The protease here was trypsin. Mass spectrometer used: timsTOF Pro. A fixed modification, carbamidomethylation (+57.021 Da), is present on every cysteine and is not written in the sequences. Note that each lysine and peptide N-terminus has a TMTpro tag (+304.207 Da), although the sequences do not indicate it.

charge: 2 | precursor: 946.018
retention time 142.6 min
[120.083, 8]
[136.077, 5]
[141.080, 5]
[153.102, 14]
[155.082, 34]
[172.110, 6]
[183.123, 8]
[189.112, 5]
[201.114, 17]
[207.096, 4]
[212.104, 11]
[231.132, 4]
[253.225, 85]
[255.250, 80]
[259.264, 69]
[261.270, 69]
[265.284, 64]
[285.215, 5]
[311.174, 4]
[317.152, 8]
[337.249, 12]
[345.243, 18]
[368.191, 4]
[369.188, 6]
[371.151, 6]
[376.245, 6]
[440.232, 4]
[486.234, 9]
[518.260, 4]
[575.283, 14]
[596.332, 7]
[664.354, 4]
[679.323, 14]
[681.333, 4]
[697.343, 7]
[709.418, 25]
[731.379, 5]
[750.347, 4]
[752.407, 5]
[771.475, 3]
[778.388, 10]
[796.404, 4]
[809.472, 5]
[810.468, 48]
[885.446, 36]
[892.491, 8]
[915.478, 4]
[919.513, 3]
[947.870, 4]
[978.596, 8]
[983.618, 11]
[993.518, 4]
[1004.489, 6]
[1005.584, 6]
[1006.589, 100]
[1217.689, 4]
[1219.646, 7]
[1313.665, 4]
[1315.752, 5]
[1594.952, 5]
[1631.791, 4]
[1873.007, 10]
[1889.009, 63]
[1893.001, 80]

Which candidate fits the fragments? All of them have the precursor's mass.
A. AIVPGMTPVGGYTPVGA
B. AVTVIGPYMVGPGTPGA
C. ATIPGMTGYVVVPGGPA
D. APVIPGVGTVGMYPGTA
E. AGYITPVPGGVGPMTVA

E

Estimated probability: 0.99
What each peak is:
136.077	Imm-Y
212.104	int(PGG)
368.191	int(PGGVG)
376.245	b1+
518.260	y5+
575.283	y6+
596.332	b3+
709.418	b4+
731.379	y8+
810.468	b5+
885.446	y10+
978.596	a7+
1006.589	b7+
1217.689	b10+